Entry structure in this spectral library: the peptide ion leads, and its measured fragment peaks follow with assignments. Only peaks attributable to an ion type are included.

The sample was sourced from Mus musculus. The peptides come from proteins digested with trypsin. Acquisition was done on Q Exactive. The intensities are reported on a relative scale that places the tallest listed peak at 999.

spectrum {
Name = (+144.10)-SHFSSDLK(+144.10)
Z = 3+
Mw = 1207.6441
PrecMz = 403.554
[120.081,999] imm. F
[291.215,875] y1
[369.201,336] b2
[145.108,325] whole tag
[110.071,131] imm. H
[351.189,124] b2-H2O
[341.205,113] a2
[293.148,86] b4-H2O^2+
[302.154,86] b4^2+
[185.104,77] b2^2+
[606.358,75] y4
[232.141,74] b1
[519.326,55] y3
[693.390,46] y5
[258.638,41] b3^2+
[235.108,33] int. FS
[207.113,31] int. FS-CO
}
Conf.: confident

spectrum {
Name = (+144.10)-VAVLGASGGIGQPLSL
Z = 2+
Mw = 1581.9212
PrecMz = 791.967
[414.283,999] b3
[183.149,939] int. PL-CO
[856.501,888] b9
[584.389,485] b5
[211.144,484] int. PL
[527.367,479] b4
[655.426,377] b6
[298.175,352] int. PLS
[429.270,310] y4
[315.214,298] b2
[386.287,272] a3
[145.108,201] whole tag
[219.134,192] y2
[201.123,158] y2-H2O
[411.259,158] y4-H2O
[280.165,145] int. PLS-H2O
[742.458,143] b7
[969.588,123] b10
[1026.606,109] b11
[781.470,108] b8-H2O
[799.480,97] b8
[1154.659,96] b12
[244.177,94] b1
[101.071,85] imm. Q
[171.113,77] int. AV
[499.372,77] a4
[332.217,71] y3
[627.433,63] a6
[724.446,63] b7-H2O
[158.092,61] int. GQ-CO
[314.207,60] y3-H2O
[202.082,56] int. SGG
[143.118,56] int. AV-CO
[941.584,53] a10
[186.087,53] int. GQ
}
Conf.: confident

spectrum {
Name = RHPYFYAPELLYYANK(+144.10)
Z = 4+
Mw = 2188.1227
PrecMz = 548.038
[136.076,999] imm. Y
[935.452,492] b7
[405.258,378] y2
[476.295,376] y3
[291.215,349] y1
[227.103,309] int. PE
[1161.547,288] b9
[639.359,284] y4
[468.229,207] b7^2+
[120.081,203] imm. F
[581.277,173] b9^2+
[907.462,147] a7
[701.352,143] b5
[864.413,141] b6
[340.186,139] int. PEL
[802.422,127] y5
[432.711,115] b6^2+
[388.231,95] y2-NH3
[145.108,92] whole tag
[199.108,89] int. PE-CO
[387.248,75] y2-H2O
[1133.552,67] a9
[1274.634,65] b10
[294.166,65] b2
[554.283,65] b4
[110.071,62] imm. H
[836.419,59] a6
[351.179,55] b5^2+
[298.139,46] int. APE
[516.756,42] b8^2+
}
Conf.: confident

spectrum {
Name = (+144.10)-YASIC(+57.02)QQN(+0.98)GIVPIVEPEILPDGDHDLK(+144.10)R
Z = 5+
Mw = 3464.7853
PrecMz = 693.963
[598.811,999] y9^2+
[227.103,990] int. EP
[1196.614,732] y9
[340.186,636] int. PEI
[183.149,626] int. PI-CO
[211.144,566] int. PI
[561.316,523] b4-H2O
[466.242,514] b3
[812.486,470] y5
[492.771,434] y7^2+
[406.746,433] y5^2+
[448.231,409] b3-H2O
[995.469,405] b7
[560.400,383] y3
[579.327,372] b4
[175.119,360] y1
[199.108,328] int. EP-CO
[984.535,313] y7
[739.358,297] b5
[310.212,280] int. IVP
[1167.522,256] b9
[655.352,253] y10^2+
[824.943,200] y13^2+
[439.255,199] int. PIVE
[145.109,196] whole tag
[133.043,191] imm. C(cam)
[867.415,187] b6
[289.096,150] int. C(+57.02)Q
[136.076,148] imm. Y
[110.071,148] imm. H
[379.210,135] b2
[308.173,131] b1
[197.128,130] int. VP
[551.330,124] a4
[550.284,122] y8^2+
[1280.609,116] b10
[1099.563,113] y8
}
Conf.: fairly confident